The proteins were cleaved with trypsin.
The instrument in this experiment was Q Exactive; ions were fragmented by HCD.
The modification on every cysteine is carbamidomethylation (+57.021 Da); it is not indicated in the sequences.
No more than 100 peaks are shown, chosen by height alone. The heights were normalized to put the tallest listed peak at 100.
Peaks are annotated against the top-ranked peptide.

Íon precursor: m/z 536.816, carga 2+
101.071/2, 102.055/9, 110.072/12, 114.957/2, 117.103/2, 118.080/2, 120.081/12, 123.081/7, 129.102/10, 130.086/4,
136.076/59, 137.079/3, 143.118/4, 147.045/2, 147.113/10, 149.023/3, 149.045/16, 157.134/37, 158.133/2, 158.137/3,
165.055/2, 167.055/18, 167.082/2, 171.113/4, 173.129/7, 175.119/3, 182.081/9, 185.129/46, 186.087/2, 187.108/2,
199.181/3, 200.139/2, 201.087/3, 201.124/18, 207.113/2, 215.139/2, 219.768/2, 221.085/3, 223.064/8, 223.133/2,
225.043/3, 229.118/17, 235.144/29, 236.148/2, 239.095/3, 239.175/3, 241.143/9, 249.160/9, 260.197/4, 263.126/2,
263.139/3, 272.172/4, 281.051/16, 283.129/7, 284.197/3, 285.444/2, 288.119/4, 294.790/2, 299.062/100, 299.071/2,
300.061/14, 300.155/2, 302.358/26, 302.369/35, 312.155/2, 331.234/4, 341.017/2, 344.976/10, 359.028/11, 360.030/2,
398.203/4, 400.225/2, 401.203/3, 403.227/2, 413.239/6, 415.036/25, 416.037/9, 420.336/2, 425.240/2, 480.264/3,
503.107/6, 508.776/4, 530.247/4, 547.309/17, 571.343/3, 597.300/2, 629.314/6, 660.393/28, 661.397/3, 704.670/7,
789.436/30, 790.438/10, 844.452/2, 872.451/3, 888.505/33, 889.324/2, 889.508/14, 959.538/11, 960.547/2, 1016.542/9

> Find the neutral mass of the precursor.
Computed: 1071.617 Da. Method: (m/z − 1.00728) × 2.

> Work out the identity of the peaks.
102.055 is E immonium; 129.102 is y(1)-18; 130.086 is y(1)-17; 147.113 is y(1); 157.134 is a(2); 158.137 is a(2) isotope; 185.129 is b(2); 260.197 is y(2); 284.197 is b(3); 288.119 is int. SEA; 300.155 is int. AVE; 331.234 is y(3); 401.203 is int. ISEA; 413.239 is b(4); 547.309 is y(5); 660.393 is y(6); 661.397 is y(6) isotope; 789.436 is y(7); 790.438 is y(7) isotope; 888.505 is y(8); 889.508 is y(8) isotope; 959.538 is y(9); 960.547 is y(9) isotope

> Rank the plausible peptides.
LAVEISEAIK
Match confidence: very strong